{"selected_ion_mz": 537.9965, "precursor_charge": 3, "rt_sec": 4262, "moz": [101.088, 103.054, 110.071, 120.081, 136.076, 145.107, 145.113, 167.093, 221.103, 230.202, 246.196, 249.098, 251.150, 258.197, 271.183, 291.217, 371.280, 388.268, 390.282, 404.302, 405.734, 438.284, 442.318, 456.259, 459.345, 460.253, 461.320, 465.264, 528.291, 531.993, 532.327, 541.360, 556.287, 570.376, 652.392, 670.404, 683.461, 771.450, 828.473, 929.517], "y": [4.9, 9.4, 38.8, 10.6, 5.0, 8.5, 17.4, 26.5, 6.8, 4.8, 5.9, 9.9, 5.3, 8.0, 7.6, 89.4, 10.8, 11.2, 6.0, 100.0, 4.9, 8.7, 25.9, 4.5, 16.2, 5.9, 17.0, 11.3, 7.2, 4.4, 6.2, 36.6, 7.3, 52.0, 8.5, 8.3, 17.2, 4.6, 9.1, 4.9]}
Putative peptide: (itraq4)-ILAQITGTEHLK(itraq4)
Confidence: very strong
Not ruled out: nothing close
Molecular formula: C67[13C]6H126N18[15N]2O20 | Calculated mass: 1610.9599 Da | Backbone bonds with an ion: 11 of 11 | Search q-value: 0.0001 | Protein match: PDZ and LIM domain protein 5 (PDLIM5, Q96HC4) | Neutral mass: 1610.968 Da | Stretches of unproven order: none
What each peak is: 404.302 -> y(2) | 291.217 -> y(1) | 570.376 -> b(4) | 110.071 -> H immonium | 541.360 -> y(3) | 442.318 -> b(3) | 683.461 -> b(5) | 465.264 -> y(7)(2+) | 371.280 -> b(2) | 828.473 -> y(6) | 652.392 -> y(4)-H2O | 670.404 -> y(4) | 258.197 -> b(1) | 271.183 -> y(3)(2+) | 532.327 -> parent-NH3(3+) | 251.150 -> HL internal | 405.734 -> y(6)-H2O(2+) | 929.517 -> y(7) | 230.202 -> a(1) | 771.450 -> y(5) | 456.259 -> y(7)-H2O(2+) | 531.993 -> parent-H2O(3+)

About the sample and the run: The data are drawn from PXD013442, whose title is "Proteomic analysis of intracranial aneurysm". Origin (species): Homo sapiens. Experimental condition: material: brain vessel tissue; groups in itraq mix: control and three intracranial aneurysm subgroups (pooled). Digestion of the proteins employed trypsin. Data were collected with HCD fragmentation on LTQ Orbitrap.